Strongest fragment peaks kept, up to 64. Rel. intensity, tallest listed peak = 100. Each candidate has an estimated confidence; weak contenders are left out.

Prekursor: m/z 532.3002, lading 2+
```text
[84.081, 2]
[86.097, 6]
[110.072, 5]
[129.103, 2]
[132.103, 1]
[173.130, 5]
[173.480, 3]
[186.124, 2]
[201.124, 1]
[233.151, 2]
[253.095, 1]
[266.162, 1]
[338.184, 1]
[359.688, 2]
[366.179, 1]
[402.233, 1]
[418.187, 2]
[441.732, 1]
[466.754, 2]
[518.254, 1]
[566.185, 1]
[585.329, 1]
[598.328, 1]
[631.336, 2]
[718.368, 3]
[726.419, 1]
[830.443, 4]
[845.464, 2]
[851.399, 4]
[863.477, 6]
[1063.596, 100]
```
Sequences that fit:
1. SIHKHDITL	0.99
Mods: none
Mass error: +3.4 ppm
Intensity explained: 86%
Bond coverage: 6 of 8
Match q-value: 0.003
Taxon: Homo sapiens
Precursor neutral mass: 1062.586 Da
Residues the ladder does not order: S1-I2, H5-D6
Annotated peaks: 132.103: y1+; 233.151: y2+; 598.328: y5+; 726.419: y6+; 863.477: y7+; 201.124: b2+; 338.184: b3+; 718.368: b6+; 359.688: b6++; 466.754: b8++; 845.464: y7-H2O+; 585.329: b5-H2O+; 173.130: a2+; 1063.596: p+; 366.179: internal HDI; 518.254: internal HKHD; 84.081: imm K-NH3; 86.097: imm L/I; 110.072: imm H

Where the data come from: The sample derives from Homo sapiens. Sample conditions: run type: fraction series; strain: SK-N-MC expressing HLA-A*02:01; material: cells; health: Ewing sarcoma; treatment: untreated; extract: HLA class I peptides (bb7.2 immunoprecipitation); fraction: 7. Measurement was carried out with no protease digestion. The instrument used was Orbitrap Fusion.